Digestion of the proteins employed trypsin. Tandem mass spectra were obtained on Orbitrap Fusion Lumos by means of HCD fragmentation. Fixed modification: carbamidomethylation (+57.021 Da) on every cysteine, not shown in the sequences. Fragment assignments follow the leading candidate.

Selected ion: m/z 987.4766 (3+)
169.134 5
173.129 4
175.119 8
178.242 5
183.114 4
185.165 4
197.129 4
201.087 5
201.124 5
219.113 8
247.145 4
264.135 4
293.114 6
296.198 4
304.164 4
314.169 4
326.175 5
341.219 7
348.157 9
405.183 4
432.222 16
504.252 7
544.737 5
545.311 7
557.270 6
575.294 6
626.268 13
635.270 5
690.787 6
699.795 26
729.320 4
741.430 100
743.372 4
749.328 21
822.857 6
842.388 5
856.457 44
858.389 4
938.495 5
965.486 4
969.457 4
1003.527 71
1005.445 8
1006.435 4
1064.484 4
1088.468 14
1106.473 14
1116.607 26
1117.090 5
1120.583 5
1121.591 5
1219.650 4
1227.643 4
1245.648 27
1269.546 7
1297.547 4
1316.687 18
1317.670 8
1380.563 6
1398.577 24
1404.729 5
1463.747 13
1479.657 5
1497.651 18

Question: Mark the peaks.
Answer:
| m/z | ion |
|---|---|
| 741.430 | y6 |
| 1003.527 | y8 |
| 856.457 | y7 |
| 1245.648 | y10 |
| 1116.607 | y9 |
| 1398.577 | b13 |
| 1497.651 | b14 |
| 1316.687 | y11 |
| 432.222 | y3 |
| 1088.468 | b11-18 |
| 1106.473 | b11 |
| 1463.747 | y12 |
| 348.157 | internal FAE |
| 219.113 | internal FA |
| 175.119 | y1 |
| 1269.546 | b12 |
| 341.219 | internal VIQ |
| 504.252 | b5 |
| 545.311 | y4 |
| 293.114 | internal YE |
| 1380.563 | b13-18 |
| 575.294 | b6 |
| 557.270 | b6-18 |
| 1479.657 | b14-18 |
| 201.087 | internal AE |
| 169.134 | internal PV-28 |
| 201.124 | b2 |
| 304.164 | y2 |
| 197.129 | internal PV |
| 405.183 | b4 |
| 1227.643 | y10-18 |
| 173.129 | a2 |
| 183.114 | b2-18 |
| 729.320 | b8-18 |
| 247.145 | internal VF |

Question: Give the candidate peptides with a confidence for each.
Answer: TVGM(+15.99)VAGDEETYEVFAELFDPVIQER (confidence 99%)

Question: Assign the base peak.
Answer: That peak, m/z 741.430, is y6: the last 6 residues (PVIQER), charge 1+.